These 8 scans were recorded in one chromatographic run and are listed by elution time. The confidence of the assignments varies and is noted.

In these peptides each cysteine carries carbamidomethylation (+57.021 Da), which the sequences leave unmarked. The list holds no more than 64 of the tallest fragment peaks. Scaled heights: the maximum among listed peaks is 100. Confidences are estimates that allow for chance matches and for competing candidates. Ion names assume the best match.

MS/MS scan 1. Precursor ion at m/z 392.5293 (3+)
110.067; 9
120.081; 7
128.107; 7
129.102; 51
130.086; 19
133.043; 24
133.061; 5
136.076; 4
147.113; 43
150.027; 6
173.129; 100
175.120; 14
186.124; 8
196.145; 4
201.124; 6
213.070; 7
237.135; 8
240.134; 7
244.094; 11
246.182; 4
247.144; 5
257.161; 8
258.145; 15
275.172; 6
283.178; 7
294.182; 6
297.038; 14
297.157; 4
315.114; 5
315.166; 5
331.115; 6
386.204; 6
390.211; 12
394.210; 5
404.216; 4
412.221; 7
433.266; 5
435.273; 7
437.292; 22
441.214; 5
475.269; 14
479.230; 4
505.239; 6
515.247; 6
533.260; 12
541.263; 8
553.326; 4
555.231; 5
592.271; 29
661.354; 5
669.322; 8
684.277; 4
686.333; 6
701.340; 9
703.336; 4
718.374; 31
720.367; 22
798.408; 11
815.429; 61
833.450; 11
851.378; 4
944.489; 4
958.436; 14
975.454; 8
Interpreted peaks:
y1: 147.113
y2: 275.172
y3: 404.216
y4: 533.260
y5: 661.354
y6: 718.374
y7: 815.429
y8: 975.454
b2: 201.124
b9^2+: 515.247
y1-18: 129.102
y1-17: 130.086
y2-18: 257.161
y2-17: 258.145
y3-18: 386.204
y6-17: 701.340
y7-17: 798.408
y8-17: 958.436
y8-18^2+: 479.230
a2: 173.129
int(GK): 186.124
int(PGK): 283.178
int(GKE-18): 297.157
int(CPG): 315.114
int(GKE): 315.166
int(PGKE): 412.221
int(PGKEE): 541.263
int(PGKEEQ): 669.322
Imm-C(cam): 133.043
Peptide call: SICPGKEEQK, probability 0.99
Mass error: +0.7 ppm
Protein: Uncharacterized protein (g.13460, A0A1B6G8T2)
Residues the ladder does not order: S1-I2

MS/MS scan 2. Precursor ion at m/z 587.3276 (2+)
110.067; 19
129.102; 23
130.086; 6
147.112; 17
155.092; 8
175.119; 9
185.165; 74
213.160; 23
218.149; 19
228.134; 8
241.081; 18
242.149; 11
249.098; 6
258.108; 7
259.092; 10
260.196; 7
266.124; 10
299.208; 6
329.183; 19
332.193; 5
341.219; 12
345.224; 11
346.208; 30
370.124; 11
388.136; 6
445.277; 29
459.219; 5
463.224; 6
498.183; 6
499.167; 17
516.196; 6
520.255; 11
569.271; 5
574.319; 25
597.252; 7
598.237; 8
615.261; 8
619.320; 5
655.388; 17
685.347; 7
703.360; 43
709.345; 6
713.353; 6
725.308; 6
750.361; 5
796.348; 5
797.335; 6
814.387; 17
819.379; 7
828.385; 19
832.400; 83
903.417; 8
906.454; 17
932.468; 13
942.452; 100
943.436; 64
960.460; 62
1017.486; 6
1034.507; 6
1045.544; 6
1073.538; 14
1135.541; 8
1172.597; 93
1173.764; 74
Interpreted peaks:
y1: 147.112
y2: 218.149
y4: 346.208
y9: 819.379
y10: 932.468
y11: 1045.544
y1-18: 129.102
y1-17: 130.086
y4-17: 329.183
Peptide call: KLIEDAASAGAK, probability 0.90
Mass error: +0.5 ppm
Protein: Nitrilase and fragile histidine triad fusion protein NitFhit (g.22834, A0A1B6F7C5)
Residues the ladder does not order: E4-S8, A9-G10
Likely interfering peptide: VLQEEEVQAK, 2+, precursor 586.81. Ions: b2 213.160, b3 341.219, y4 445.277, y5 574.319, y6 703.360, y7 832.400, y8 960.460, y9 1073.538

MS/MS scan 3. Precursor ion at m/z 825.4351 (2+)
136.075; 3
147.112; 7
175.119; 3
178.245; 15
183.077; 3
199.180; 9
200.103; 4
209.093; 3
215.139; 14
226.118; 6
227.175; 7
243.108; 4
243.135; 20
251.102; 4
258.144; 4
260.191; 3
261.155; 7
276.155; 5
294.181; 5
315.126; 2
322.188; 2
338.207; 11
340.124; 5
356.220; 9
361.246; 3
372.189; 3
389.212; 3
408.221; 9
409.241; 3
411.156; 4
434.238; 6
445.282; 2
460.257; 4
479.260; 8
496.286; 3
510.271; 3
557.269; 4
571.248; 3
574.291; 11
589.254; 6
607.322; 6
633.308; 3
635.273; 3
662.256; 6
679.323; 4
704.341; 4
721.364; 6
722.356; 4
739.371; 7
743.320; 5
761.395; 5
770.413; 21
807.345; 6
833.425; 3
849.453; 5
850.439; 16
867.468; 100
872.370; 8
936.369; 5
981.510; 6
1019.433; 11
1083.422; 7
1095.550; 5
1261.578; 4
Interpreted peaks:
y1: 147.112
y2: 261.155
y3: 389.212
y4: 460.257
y5: 574.291
y7: 770.413
y8: 867.468
y8^2+: 434.238
y9: 981.510
y10: 1095.550
b2: 243.135
b3: 356.220
y3-17: 372.189
y5-17: 557.269
y8-17: 850.439
b3-18: 338.207
b4-18: 409.241
a2: 215.139
int(LL-28): 199.180
int(AQ): 200.103
int(LL): 227.175
int(QN): 243.108
int(PPV): 294.181
int(NPPV): 408.221
int(PPVNA): 479.260
int(PPVNAQ): 607.322
Peptide call: ELLAQNNPPVNAQNK, probability 0.99
Mass error: +1.4 ppm
Protein: Osteoclast-stimulating factor 1 (g.13410, A0A1B6GAQ7)
Residues the ladder does not order: E1-L2, A4-Q5, P9-V10

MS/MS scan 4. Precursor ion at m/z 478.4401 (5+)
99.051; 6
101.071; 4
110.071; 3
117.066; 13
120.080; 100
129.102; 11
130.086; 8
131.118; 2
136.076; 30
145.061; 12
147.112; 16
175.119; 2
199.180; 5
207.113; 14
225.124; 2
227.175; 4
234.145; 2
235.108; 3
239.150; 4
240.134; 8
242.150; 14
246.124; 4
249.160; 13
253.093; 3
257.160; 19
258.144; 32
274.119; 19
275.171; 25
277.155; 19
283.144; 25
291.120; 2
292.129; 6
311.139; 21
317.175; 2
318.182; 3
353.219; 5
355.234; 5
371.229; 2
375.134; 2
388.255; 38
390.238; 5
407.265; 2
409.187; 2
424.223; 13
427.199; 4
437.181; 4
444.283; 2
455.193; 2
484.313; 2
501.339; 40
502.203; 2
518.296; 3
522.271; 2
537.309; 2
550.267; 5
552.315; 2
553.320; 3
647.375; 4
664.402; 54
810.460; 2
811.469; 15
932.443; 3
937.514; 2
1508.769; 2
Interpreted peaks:
y1: 175.119
y8: 932.443
y13: 1508.769
b4: 502.203
y9-17^2+: 522.271
int(LPPV): 407.265
Imm-H: 110.071
Imm-F: 120.080
Imm-Y: 136.076
Peptide call: HSNYPALPPVHDKPEETGPFR, probability 0.45
Likely interfering peptide: GSFYIIQK, 2+, precursor 478.27. Ions: b2 145.061, y1 147.112, y2 275.171, b3 292.129, y3 388.255, b4 455.193, y4 501.339, y5 664.402, y6 811.469

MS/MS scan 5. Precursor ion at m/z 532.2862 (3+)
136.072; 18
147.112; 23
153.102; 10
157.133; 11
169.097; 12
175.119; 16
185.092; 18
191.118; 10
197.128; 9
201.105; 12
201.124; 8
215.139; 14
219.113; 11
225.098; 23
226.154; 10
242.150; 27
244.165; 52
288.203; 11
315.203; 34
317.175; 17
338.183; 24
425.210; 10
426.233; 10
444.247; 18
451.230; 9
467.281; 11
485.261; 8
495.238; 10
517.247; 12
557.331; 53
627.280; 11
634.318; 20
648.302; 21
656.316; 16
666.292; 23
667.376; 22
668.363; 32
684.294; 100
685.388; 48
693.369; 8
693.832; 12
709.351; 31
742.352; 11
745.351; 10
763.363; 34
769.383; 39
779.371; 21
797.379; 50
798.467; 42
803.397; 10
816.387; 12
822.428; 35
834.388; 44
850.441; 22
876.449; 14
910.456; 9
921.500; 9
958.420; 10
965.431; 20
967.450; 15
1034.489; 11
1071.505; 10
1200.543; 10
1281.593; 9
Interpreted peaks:
y1: 147.112
y2: 244.165
y3: 315.203
y4: 444.247
y5: 557.331
y6: 685.388
y7: 798.467
b2: 225.098
b3: 338.183
b4: 425.210
b6: 627.280
b7: 684.294
b8: 797.379
b9: 910.456
y2-18: 226.154
y4-18: 426.233
y6-18: 667.376
y6-17: 668.363
b7-18: 666.292
b8-18: 779.371
a8: 769.383
int(AP): 169.097
int(LS): 201.124
int(LQ): 242.150
Peptide call: SHLSSDGILQIEAPK, probability 0.99
Mass error: +0.3 ppm
Protein: SHSP domain-containing protein (g.46452, A0A1B6FAK9)
Residues the ladder does not order: S1-H2, S5-D6

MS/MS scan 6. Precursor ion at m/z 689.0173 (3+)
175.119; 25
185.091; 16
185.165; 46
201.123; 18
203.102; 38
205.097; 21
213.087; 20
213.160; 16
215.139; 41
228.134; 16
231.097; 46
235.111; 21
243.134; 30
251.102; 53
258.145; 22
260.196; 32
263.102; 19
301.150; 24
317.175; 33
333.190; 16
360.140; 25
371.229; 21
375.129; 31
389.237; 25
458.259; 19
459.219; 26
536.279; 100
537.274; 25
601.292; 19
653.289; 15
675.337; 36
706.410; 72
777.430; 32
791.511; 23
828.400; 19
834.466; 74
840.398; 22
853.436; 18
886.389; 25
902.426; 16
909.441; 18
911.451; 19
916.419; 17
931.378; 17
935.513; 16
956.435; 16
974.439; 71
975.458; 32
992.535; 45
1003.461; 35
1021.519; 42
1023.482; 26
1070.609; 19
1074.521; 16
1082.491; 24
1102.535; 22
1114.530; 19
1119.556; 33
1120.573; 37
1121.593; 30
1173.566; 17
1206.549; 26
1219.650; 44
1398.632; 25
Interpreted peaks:
y2: 260.196
y3: 389.237
y6: 706.410
y8: 834.466
y9: 935.513
y10: 992.535
b2: 231.097
b3: 360.140
b8: 974.439
y3-18: 371.229
b2-18: 213.087
b14-18: 1398.632
a2: 203.102
int(VGT): 258.145
Peptide call: TEELKEEDVGTGAGLFEIK, probability 0.99
Mass error: +1.8 ppm
Protein: T-complex protein 1 subunit gamma (g.27907, A0A1B6F2A8)
Residues the ladder does not order: T1-E2, L4-D8, G12-A13, G14-F16, I18-K19

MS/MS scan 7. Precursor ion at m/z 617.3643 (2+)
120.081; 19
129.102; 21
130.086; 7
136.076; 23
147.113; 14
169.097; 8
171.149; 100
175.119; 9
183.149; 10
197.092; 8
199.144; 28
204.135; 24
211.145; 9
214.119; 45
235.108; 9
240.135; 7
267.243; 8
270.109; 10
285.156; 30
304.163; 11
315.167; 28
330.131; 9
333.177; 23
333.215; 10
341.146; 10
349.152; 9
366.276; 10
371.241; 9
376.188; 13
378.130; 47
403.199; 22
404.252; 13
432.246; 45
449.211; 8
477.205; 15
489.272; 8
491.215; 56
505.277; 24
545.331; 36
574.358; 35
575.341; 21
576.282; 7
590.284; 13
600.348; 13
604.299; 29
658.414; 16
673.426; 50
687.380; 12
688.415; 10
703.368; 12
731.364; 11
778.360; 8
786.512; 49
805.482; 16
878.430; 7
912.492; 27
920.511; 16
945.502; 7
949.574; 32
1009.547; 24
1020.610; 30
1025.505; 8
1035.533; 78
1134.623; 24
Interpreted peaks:
y1: 147.113
y3: 333.215
y4: 404.252
y6: 574.358
y7: 673.426
y8: 786.512
y9: 949.574
y10: 1020.610
b2: 214.119
b3: 285.156
y1-18: 129.102
y1-17: 130.086
b2-17: 197.092
int(NAY): 349.152
Imm-Y: 136.076
Peptide call: VNAYLVGLASVK, probability 0.99
Mass error: +1.0 ppm
Protein: peptide-methionine (S)-S-oxide reductase (g.42427, A0A1B6FR30)
Residues the ladder does not order: V1-N2, G7-L8, S10-V11

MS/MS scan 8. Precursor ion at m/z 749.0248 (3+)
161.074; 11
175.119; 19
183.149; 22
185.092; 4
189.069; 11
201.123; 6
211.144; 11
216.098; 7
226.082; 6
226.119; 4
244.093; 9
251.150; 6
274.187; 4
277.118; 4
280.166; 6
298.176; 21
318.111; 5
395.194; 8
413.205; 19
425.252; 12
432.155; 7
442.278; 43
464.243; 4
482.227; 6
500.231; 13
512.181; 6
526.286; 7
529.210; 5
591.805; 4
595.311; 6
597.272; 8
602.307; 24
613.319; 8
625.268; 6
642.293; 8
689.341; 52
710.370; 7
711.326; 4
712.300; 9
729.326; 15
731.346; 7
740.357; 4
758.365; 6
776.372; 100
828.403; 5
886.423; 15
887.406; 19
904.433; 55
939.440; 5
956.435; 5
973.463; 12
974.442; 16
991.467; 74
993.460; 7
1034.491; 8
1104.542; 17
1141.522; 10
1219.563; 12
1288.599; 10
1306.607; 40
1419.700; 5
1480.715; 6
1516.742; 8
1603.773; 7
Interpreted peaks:
y1: 175.119
y2: 274.187
y4: 442.278
y5: 602.307
y6: 689.341
y7: 776.372
y8: 904.433
y9: 991.467
y10: 1104.542
y11: 1219.563
y12: 1306.607
y13: 1419.700
y14: 1516.742
y15: 1603.773
b2: 189.069
b3: 318.111
b4: 432.155
b5: 529.210
b6: 642.293
b7: 729.326
b11: 1141.522
y4-17: 425.252
y7-18: 758.365
y8-18: 886.423
y8-17: 887.406
y9-18: 973.463
y9-17: 974.442
y12-18: 1288.599
b5-17: 512.181
b6-17: 625.268
b7-17: 712.300
a2: 161.074
int(PI-28): 183.149
int(SP): 185.092
int(IS): 201.123
int(PI): 211.144
int(SQ): 216.098
int(EN-18): 226.082
int(EN): 244.093
int(PIS-18): 280.166
int(PIS): 298.176
int(PISD): 413.205
int(PISDL): 526.286
int(PISDLS): 613.319
Peptide call: GMENPISPISDLSQSSCPAVR, probability 0.99
Mass error: +0.5 ppm
Protein: Uncharacterized protein (g.15966, A0A1B6F3S4)
Residues the ladder does not order: G1-M2, P18-A19

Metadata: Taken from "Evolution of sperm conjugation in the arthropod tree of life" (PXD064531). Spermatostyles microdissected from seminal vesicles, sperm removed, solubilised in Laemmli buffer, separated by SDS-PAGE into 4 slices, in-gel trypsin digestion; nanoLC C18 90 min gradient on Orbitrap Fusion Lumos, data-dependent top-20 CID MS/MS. Recorded for this sample: organism: Cuerna striata; material: spermatostyles (pooled from several males); extract: SDS-PAGE gel slice, in-gel tryptic digest; fraction: gel slice 4. Digest: trypsin. Instrument of acquisition: Orbitrap Fusion Lumos.